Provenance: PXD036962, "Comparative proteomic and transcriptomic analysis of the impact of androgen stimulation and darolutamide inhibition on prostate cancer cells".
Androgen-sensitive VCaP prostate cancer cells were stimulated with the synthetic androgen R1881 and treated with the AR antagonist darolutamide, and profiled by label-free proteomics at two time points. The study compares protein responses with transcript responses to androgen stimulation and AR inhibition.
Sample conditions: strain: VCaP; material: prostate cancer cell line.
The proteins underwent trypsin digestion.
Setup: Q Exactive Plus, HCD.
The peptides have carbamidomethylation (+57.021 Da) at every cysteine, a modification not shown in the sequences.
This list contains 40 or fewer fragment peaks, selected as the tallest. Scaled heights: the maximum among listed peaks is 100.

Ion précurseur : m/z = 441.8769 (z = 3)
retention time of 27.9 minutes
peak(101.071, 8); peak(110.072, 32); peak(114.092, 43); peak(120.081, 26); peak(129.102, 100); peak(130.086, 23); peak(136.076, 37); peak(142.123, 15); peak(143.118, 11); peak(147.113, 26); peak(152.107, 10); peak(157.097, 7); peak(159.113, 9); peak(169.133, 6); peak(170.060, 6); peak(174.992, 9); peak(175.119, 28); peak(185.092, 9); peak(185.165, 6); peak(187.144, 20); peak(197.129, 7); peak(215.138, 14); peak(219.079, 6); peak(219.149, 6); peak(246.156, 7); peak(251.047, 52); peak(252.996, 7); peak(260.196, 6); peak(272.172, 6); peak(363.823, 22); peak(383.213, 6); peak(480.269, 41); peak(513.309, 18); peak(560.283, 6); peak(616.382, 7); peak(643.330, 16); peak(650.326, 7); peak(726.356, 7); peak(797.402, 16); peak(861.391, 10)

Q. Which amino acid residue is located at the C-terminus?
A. R (arginine).

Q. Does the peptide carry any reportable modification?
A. Yes, the following: oxidation on M4 and oxidation on M6.

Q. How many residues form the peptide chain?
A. Peptide length = 11 residues.

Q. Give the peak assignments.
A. 480.269 -> y4, 136.076 -> imm(Y), 110.072 -> imm(H), 175.119 -> y1, 187.144 -> a2, 643.330 -> y5, 797.402 -> y7-CH4SO, 215.138 -> b2, 197.129 -> b2-H2O, 246.156 -> y2, 383.213 -> y3

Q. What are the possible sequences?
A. LTTM(ox)AM(ox)YPHAR
Confidence in the match: high, 99%

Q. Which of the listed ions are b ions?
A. b2.